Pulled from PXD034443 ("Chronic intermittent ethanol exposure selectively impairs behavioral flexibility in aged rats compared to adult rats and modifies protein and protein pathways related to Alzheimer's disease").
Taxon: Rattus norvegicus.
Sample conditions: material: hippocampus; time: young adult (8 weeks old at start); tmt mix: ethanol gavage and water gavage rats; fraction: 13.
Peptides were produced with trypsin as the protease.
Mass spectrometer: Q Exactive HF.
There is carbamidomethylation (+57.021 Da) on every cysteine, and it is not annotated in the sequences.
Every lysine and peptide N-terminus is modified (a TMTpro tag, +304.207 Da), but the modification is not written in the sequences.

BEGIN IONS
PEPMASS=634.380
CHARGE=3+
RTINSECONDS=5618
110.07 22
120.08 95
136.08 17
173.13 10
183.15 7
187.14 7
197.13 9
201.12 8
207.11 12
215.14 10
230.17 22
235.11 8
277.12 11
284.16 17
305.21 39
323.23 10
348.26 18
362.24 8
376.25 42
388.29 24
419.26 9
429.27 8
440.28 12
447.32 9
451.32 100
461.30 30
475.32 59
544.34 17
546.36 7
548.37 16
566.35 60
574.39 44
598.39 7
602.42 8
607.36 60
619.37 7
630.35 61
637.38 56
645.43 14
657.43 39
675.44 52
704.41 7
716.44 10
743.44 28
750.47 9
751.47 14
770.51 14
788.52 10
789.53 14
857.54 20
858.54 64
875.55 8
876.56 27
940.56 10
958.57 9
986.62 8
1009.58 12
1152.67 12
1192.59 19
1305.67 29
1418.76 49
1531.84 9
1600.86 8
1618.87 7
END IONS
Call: GVLTLSFELADK 0.99
Chemical formula: C75[13C]14H147N15[15N]4O25
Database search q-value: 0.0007
Protein's organism: Rattus norvegicus
Precursor neutral mass: 1900.118 Da
Identified fragments: 451.32: y1+ | 120.08: F immonium | 566.35: y2+ | 637.38: y3+ | 675.44: b4+ | 574.39: b3+ | 657.43: b4-H2O+ | 305.21: whole tag | 461.30: b2+ | 857.54: b6-H2O+ | 770.51: b5-H2O+ | 788.52: b5+ | 750.47: y4+ | 875.55: b6+ | 362.24: b1+ | 619.37: y3-H2O+